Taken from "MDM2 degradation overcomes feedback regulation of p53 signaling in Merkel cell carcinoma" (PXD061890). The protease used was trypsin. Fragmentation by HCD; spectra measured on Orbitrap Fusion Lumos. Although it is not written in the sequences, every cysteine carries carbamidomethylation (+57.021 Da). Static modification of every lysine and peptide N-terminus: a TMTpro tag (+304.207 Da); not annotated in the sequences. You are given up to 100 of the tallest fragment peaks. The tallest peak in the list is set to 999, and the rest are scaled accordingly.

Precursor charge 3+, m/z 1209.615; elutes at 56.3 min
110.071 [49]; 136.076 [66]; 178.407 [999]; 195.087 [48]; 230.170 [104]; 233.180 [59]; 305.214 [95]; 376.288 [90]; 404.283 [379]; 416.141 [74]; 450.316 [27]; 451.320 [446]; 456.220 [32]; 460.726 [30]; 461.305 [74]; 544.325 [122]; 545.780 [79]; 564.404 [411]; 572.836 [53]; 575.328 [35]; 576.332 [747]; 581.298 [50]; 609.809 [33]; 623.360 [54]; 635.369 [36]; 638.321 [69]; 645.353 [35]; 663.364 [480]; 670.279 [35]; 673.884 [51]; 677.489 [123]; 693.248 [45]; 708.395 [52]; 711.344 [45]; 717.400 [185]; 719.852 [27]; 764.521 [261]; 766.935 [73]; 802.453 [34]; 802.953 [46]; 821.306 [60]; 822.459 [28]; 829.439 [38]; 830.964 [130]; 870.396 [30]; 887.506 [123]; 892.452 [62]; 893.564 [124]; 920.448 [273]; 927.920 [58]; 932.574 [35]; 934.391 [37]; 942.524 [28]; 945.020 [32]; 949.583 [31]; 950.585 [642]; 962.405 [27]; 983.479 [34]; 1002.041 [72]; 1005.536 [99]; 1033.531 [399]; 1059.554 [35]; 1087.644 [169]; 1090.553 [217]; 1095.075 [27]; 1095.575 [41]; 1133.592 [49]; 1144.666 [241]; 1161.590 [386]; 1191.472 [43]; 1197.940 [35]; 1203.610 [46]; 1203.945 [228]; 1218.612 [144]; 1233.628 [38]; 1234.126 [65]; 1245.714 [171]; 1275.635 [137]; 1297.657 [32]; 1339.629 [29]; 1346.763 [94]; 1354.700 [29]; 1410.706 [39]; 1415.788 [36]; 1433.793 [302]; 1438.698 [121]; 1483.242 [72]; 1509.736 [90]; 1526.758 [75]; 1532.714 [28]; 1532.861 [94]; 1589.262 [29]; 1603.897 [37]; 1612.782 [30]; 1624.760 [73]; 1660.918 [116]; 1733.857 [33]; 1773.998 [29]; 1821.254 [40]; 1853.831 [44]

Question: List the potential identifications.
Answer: VGDSPCLGAGGYADNDIGAVSTTGHGESILK, probability 99%

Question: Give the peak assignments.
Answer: 451.320 y1+ +K, 564.404 y2+ +L, 677.489 y3+ +I, 764.521 y4+ +S, 893.564 y5+ +E, 950.585 y6+ +G, 1087.644 y7+ +H, 544.325 y7++, 1144.666 y8+ +G, 572.836 y8++, 1245.714 y9+ +T, 623.360 y9++, 1346.763 y10+ +T, 673.884 y10++, 1433.793 y11+ +S, 717.400 y11++, 1532.861 y12+ +V, 766.935 y12++, 1603.897 y13+ +A, 802.453 y13++, 1660.918 y14+ +G, 830.964 y14++, 1773.998 y15+ +I, 887.506 y15++, 945.020 y16++ +D, 1002.041 y17++ +N, 1059.554 y18++ +D, 1095.075 y19++ +A, 1233.628 y22++ +GGY, 1297.657 y24++ +GA, 404.283 b1+ +V, 461.305 b2+ +G, 576.332 b3+ +D, 663.364 b4+ +S, 920.448 b6+ +PC, 1033.531 b7+ +L, 1090.553 b8+ +G, 1161.590 b9+ +A, 1218.612 b10+ +G, 1275.635 b11+ +G, 1438.698 b12+ +Y, 1509.736 b13+ +A, 1624.760 b14+ +D, 1853.831 b16+ +ND, 932.574 y6-H2O+, 1415.788 y11-H2O+, 708.395 y11-H2O++, 645.353 b4-H2O+, 376.288 a1+, 635.369 a4+, 892.452 a6+, 1005.536 a7+, 1133.592 a9+, 1410.706 a12+, 1203.610 precursor-H2O+++, 1203.945 precursor-NH3+++, 195.087 internal GH, 416.141 internal ADND, 110.071 imm(H), 136.076 imm(Y), 305.214 intact tag, 802.953 y13++ 13C, 1095.575 y19++ 13C, 1234.126 y22++ 13C

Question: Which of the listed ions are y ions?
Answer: y1, y2, y3, y4, y5, y6, y7, y8, y9, y10, y11, y12, y13, y14, y15, y16, y17, y18, y19, y22 and y24.

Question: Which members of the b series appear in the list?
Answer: b1, b2, b3, b4, b6, b7, b8, b9, b10, b11, b12, b13, b14 and b16.

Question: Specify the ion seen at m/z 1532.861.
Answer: At m/z 1532.861 the ion is y12+, which denotes the last 12 residues (VSTTGHGESILK), charge 1+.

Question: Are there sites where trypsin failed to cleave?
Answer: No, none.